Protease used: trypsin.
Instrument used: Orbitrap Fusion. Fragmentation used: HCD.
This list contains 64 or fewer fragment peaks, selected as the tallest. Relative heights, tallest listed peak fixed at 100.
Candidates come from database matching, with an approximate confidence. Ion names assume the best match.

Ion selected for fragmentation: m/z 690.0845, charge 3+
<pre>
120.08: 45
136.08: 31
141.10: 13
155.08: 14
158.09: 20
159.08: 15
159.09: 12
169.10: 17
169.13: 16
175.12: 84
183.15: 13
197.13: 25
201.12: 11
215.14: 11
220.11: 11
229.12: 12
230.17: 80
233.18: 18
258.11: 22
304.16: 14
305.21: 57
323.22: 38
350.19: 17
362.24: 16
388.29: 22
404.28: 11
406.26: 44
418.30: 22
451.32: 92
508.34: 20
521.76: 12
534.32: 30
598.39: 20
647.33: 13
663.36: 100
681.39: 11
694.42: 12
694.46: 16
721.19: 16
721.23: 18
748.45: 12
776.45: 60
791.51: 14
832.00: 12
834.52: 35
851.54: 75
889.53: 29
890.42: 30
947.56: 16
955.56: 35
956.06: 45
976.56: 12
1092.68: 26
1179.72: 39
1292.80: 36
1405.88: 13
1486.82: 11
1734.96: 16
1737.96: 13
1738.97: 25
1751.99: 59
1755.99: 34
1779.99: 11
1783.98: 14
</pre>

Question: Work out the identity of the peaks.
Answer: [(663.36, "b3"), (175.12, "y1"), (851.54, "y4"), (776.45, "b4"), (305.21, "intact tag"), (120.08, "F immonium"), (406.26, "b1"), (1179.72, "y7"), (1292.80, "y8"), (834.52, "y4-NH3"), (534.32, "b2"), (889.53, "b5"), (1092.68, "y6"), (158.09, "y1-NH3"), (1405.88, "y9"), (748.45, "a4"), (832.00, "y11^2+"), (976.56, "b6")]

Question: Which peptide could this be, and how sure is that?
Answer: (tmtpro)-TQEILSQLPFK(tmtpro)R, firm, 99%